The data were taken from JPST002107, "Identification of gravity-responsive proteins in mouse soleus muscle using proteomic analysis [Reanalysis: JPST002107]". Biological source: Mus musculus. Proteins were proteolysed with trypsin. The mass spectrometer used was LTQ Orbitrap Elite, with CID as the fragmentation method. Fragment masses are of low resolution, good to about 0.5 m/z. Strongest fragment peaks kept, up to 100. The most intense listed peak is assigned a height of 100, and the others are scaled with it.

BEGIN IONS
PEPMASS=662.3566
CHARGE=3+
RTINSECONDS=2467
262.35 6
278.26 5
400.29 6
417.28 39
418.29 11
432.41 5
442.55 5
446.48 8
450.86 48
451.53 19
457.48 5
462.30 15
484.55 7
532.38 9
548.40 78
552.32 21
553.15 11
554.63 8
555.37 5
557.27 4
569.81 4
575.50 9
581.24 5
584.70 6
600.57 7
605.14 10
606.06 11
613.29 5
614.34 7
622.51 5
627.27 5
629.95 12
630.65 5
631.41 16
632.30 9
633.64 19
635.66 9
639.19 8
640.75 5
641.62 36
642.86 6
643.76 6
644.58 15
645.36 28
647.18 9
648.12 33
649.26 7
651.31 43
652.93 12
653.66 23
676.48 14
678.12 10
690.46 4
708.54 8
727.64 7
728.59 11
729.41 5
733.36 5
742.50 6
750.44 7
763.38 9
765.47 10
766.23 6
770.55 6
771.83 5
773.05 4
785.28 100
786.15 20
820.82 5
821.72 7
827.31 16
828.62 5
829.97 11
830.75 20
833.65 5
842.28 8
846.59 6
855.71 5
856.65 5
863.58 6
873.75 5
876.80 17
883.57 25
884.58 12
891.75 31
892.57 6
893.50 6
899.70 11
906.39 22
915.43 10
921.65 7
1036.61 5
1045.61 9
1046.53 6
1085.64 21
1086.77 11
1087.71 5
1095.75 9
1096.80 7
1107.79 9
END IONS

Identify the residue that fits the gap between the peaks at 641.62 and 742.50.
The gap comes to 100.88. The residue that fits is threonine (T), residue mass 101.05.

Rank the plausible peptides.
AVRENATLTELRVDNQR [99%]

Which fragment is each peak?
417.28 = y3, 418.29 = y3 isotope, 450.86 = y7^2+, 532.38 = y4, 552.32 = b5-H2O, 606.06 = y15^3+, 622.51 = y10^2+, 631.41 = y5, 632.30 = y5 isotope, 641.62 = b6, 678.12 = b12^2+, 708.54 = y12^2+, 727.64 = b13^2+, 742.50 = b7, 765.47 = y13^2+, 785.28 = b14^2+, 829.97 = y14^2+, 883.57 = y7-NH3, 884.58 = y7-NH3 isotope, 906.39 = b16^2+, 1085.64 = b10, 1086.77 = b10 isotope

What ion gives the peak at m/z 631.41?
m/z 631.41 is labelled y5, which refers to the last 5 residues (VDNQR), charge 1+.

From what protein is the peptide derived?
Tropomodulin-4 (Tmod4, Q9JLH8), residues 275 to 291.